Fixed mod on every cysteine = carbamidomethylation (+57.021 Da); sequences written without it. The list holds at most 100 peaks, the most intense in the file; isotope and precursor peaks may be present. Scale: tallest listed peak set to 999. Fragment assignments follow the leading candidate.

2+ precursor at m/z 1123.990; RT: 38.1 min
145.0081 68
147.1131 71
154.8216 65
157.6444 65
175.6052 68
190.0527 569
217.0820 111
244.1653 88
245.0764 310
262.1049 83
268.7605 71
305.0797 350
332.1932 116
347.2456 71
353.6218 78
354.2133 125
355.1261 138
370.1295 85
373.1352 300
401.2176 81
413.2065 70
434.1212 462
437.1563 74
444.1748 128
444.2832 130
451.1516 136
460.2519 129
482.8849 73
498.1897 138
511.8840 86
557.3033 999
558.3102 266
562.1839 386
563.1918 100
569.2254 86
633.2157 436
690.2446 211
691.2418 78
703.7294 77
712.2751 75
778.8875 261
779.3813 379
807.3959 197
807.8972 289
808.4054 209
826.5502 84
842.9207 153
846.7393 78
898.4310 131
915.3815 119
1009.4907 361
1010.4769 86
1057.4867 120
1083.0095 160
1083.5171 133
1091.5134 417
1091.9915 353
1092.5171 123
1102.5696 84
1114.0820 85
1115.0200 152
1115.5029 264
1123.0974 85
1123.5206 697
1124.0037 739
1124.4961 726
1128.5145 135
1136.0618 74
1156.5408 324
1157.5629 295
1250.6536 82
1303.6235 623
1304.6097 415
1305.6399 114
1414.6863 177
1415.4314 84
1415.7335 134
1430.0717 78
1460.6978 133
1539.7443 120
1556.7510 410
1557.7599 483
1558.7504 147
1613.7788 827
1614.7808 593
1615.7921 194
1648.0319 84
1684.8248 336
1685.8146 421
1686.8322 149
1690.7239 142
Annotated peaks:
- y1, 147.1131
- y4, 332.1932
- int DEQ-H2O, 355.1261
- int DEQ, 373.1352
- int PGVF, 401.2176
- int DEQA, 444.1748
- y6, 460.2519
- y7, 557.3033
- y7 iso1, 558.3102
- y16²⁺, 778.8875
- y17²⁺, 807.3959
- y17²⁺ iso1, 807.8972
- y17²⁺ iso2, 808.4054
- y18²⁺, 842.9207
- y19-NH3²⁺, 898.4310
- y11, 1009.4907
- prec-NH3²⁺, 1115.5029
- prec²⁺, 1124.0037
- prec²⁺ iso1, 1124.4961
- y12, 1156.5408
- y13, 1303.6235
- y16-NH3, 1539.7443
- y16, 1556.7510
- y16 iso1, 1557.7599
- y16 iso2, 1558.7504
- y17, 1613.7788
- y17 iso1, 1614.7808
- y17 iso2, 1615.7921
- y18, 1684.8248
- y18 iso1, 1685.8146
- y18 iso2, 1686.8322
- b15, 1690.7239
Match: (+43.01)-M(+15.99)DEQAGPGVFFSNNHPGAGGAK
P(correct): 90%
Mods: carbamylation on the N-terminus and oxidation on M1; Backbone bonds with an ion: 10 of 21; Taxon: Homo sapiens; Stretches of unproven order: M1-Q4, P7-V9, S12-H15, G17-A18, G19-A21

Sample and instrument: The sample was sourced from Homo sapiens. The enzyme used for digestion was trypsin. The fragmentation method was HCD.